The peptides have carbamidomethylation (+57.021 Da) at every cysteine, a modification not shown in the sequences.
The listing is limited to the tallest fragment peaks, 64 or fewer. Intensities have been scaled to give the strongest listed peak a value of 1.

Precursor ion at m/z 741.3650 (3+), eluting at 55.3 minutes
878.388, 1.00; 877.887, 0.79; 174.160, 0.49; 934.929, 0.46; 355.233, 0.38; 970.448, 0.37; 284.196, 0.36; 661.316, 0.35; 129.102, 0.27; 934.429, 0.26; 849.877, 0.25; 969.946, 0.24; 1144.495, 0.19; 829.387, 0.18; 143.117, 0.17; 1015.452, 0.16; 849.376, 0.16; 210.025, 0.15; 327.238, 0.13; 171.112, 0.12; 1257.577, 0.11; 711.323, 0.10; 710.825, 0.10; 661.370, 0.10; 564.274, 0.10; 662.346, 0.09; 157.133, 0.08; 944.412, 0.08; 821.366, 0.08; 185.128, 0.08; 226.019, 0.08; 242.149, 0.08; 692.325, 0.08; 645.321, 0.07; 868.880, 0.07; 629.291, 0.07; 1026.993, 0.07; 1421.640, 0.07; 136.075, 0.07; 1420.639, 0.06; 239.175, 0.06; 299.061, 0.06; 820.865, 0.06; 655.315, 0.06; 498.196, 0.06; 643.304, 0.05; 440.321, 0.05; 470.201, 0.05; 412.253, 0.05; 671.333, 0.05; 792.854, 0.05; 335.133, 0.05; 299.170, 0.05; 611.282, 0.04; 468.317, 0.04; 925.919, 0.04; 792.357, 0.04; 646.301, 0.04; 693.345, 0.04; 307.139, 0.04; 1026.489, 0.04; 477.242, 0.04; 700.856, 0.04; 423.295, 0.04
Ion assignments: 477.24 [y4], 564.27 [y5 +S], 692.33 [y6 +Q], 829.39 [y7 +H], 944.41 [y8 +D], 1015.45 [y9 +A], 1144.50 [y10 +E], 1257.58 [y11 +L], 629.29 [y11²⁺], 1420.64 [y12 +Y], 710.83 [y12²⁺], 792.36 [y13²⁺ +Y], 820.87 [y14²⁺ +G], 849.38 [y15²⁺ +G], 877.89 [y16²⁺ +G], 934.43 [y17²⁺ +L], 969.95 [y18²⁺ +A], 1026.49 [y19²⁺ +I], 171.11 [b2 +GI], 284.20 [b3 +I], 355.23 [b4 +A], 468.32 [b5 +L], 868.88 [y16-H2O²⁺], 925.92 [y17-NH3²⁺], 143.12 [a2], 327.24 [a4], 440.32 [a5], 157.13 [int(IA-CO)], 185.13 [int(IA)], 242.15 [int(ALG)], 299.17 [int(ALGG)], 335.13 [int(GGGY)], 136.08 [immonium Y], 711.32 [y12²⁺ iso1], 792.85 [y13²⁺ iso1], 821.37 [y14²⁺ iso1], 849.88 [y15²⁺ iso1], 878.39 [y16²⁺ iso1], 934.93 [y17²⁺ iso1], 970.45 [y18²⁺ iso1], 1026.99 [y19²⁺ iso1], 1421.64 [y12 iso1]
Rank 1: GIIALGGGYYLEADHQSSQSR (0.99)
Modifications: none
Formula: C96H148N28O33
Mass error: -1.4 ppm
Precursor neutral mass: 2221.073 Da
Stretches of unproven order: G1-I2, S18-R21

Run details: EVs from cells on MRS agar by differential centrifugation; 20 µg protein in SDS Tris buffer, sonicated, TCA precipitated, Trypsin/Lys-C digested; nanoLC (UltiMate 3000) with Q Exactive HF, data-dependent MS/MS. Experimental condition: organism: Lactiplantibacillus plantarum; strain: PCM 2675; material: extracellular vesicles; medium: MRS agar. Enzyme: trypsin. Measured on Q Exactive HF.